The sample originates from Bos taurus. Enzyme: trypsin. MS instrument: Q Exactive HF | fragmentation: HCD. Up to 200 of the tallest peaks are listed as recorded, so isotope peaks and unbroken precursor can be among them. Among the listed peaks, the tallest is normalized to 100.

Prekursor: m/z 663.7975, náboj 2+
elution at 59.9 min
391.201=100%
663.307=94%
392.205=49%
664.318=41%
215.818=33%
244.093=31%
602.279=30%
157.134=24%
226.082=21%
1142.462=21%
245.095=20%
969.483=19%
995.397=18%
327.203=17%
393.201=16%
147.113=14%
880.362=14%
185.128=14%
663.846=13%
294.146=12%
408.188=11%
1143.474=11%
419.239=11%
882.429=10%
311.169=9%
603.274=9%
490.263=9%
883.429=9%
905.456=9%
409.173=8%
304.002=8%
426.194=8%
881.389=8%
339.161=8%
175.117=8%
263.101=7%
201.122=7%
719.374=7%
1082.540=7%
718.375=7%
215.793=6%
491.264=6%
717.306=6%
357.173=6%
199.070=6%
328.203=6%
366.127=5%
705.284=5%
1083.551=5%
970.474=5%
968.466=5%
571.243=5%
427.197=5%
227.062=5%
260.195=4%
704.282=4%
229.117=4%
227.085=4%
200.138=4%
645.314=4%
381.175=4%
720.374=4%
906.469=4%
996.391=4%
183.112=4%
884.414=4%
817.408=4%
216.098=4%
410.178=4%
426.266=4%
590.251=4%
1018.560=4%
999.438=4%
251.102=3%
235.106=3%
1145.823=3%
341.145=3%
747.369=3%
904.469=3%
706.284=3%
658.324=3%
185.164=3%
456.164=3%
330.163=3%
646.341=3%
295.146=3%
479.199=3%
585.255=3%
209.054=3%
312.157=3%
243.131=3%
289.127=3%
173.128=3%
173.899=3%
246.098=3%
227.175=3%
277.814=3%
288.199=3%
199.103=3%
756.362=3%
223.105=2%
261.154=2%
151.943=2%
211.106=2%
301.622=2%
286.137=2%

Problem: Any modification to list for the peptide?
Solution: No modification to report.

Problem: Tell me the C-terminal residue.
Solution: Lysine, symbol K.

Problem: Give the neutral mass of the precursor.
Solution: The expression (m/z − 1.00728) × 2 evaluates to 1325.580 Da.

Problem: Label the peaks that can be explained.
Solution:
ion	m/z
y1 +K	147.113
y5	602.279
y6 +D	717.306
y7 +Y	880.362
y8 +D	995.397
y9 +F	1142.462
b2 +AL	185.128
y5-NH3	585.255
a2	157.134
y9 iso1	1143.474

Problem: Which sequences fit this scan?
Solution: ALFDYDPNEDK (prob. 0.99)